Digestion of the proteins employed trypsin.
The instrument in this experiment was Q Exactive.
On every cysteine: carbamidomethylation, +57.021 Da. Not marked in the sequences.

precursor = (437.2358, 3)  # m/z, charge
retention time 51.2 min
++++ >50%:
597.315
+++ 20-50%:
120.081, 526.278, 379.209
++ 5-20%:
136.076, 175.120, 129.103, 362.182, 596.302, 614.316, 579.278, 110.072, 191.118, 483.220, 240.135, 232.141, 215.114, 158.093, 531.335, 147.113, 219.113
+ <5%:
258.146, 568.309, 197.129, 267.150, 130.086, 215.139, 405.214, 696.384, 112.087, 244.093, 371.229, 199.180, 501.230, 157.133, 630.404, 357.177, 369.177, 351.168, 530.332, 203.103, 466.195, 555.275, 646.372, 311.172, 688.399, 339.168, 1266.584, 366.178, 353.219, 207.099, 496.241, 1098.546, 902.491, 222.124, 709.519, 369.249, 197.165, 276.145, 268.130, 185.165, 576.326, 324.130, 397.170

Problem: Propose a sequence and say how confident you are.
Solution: EKENLVAFFGR
ID confidence: 99%

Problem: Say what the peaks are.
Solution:
| m/z | ion |
|---|---|
| 175.12 | y(1) |
| 232.14 | y(2) |
| 379.21 | y(3) |
| 526.28 | y(4) |
| 597.32 | y(5) |
| 696.38 | y(6) |
| 258.15 | b(2) |
| 501.23 | b(4) |
| 614.32 | b(5) |
| 158.09 | y(1)-NH3 |
| 215.11 | y(2)-NH3 |
| 362.18 | y(3)-NH3 |
| 240.14 | b(2)-H2O |
| 369.18 | b(3)-H2O |
| 483.22 | b(4)-H2O |
| 596.30 | b(5)-H2O |
| 191.12 | AF-CO internal |
| 219.11 | AF internal |
| 244.09 | EN internal |
| 339.17 | ENL-H2O internal |
| 357.18 | ENL internal |
| 112.09 | immonium R-NH3 |
| 120.08 | immonium F |

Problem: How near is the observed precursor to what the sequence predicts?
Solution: By calculation the m/z is 437.2348, which means an error of +2.2 ppm.

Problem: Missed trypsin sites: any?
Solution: It contains 1, located after K2.

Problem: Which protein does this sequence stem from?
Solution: Uncharacterized protein (FUT82_15990, A0AAE6IWL3, Treponema phagedenis), residues 260 to 270.

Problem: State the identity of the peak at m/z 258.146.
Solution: Peak at m/z 258.146, assigned b(2): the first 2 residues (EK), charge 1+.